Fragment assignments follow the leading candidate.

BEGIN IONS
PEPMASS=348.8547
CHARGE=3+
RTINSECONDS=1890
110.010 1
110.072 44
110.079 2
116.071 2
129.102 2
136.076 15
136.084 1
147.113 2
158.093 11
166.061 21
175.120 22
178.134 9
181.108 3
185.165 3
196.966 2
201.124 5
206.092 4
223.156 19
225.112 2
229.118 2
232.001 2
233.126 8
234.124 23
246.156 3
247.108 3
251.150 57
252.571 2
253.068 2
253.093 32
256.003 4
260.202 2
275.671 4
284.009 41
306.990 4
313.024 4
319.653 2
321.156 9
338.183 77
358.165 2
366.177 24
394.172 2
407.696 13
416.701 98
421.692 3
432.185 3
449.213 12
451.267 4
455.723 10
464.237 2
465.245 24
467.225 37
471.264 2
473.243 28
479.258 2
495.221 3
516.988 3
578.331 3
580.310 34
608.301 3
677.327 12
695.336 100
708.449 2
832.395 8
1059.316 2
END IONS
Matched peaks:
175.120 → y1+
338.183 → y2+
467.225 → y3+
580.310 → y4+
695.336 → y5+
832.395 → y6+
416.701 → y6++
473.243 → y7++
465.245 → b4+
233.126 → b4++
578.331 → b5+
158.093 → y1-NH3+
321.156 → y2-NH3+
449.213 → y3-H2O+
225.112 → y3-H2O++
677.327 → y5-H2O+
407.696 → y6-H2O++
464.237 → y7-H2O++
185.165 → a2+
201.124 → int(DI-CO)
223.156 → int(LH-CO)
229.118 → int(DI)
251.150 → int(LH)
253.093 → int(HD)
366.177 → int(LHD)
495.221 → int(HDIE)
110.072 → immonium H
136.076 → immonium Y
Plausible peptides:
* VLHDIEYR	confident
Modifications: none
Chemical formula: C47H73N13O14
Mass error: +2.2 ppm
Explained intensity: 79%
Cleavages seen: 7 of 7
Source protein: START domain-containing protein 10 (STARD10, Q9Y365)
Taxon: Homo sapiens
Stretches of unproven order: none

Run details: organism=Homo sapiens. Fragmentation used: HCD.